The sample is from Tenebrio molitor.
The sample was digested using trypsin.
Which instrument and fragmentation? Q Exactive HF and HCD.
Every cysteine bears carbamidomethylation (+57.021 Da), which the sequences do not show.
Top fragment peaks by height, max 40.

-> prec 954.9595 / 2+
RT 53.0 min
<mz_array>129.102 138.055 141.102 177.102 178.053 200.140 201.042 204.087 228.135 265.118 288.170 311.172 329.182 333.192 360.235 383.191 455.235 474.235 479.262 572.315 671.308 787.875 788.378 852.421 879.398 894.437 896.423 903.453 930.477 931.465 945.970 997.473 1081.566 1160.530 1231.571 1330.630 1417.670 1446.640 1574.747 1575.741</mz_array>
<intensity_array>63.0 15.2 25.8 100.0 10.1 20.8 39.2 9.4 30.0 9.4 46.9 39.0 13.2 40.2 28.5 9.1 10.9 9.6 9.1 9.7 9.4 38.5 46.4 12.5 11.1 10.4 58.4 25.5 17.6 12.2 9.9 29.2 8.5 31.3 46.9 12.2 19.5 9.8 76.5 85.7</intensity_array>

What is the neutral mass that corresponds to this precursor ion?
With 1.00728 as the proton mass, (m/z − 1.00728) × 2 = 1907.904 Da.

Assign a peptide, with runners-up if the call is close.
1. NLTYSVAYTPQSEGNHK - 99%

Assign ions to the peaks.
129.102 [y1-H2O], 200.140 [a2], 228.135 [b2], 311.172 [b3-H2O], 329.182 [b3], 455.235 [y4], 474.235 [b4-H2O], 671.308 [y6], 879.398 [y8-NH3], 894.437 [b8-H2O], 896.423 [y8], 997.473 [y9], 1160.530 [y10], 1231.571 [y11], 1330.630 [y12], 1417.670 [y13]

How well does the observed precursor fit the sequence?
The error is +1.6 ppm relative to the theoretical m/z of 954.9580.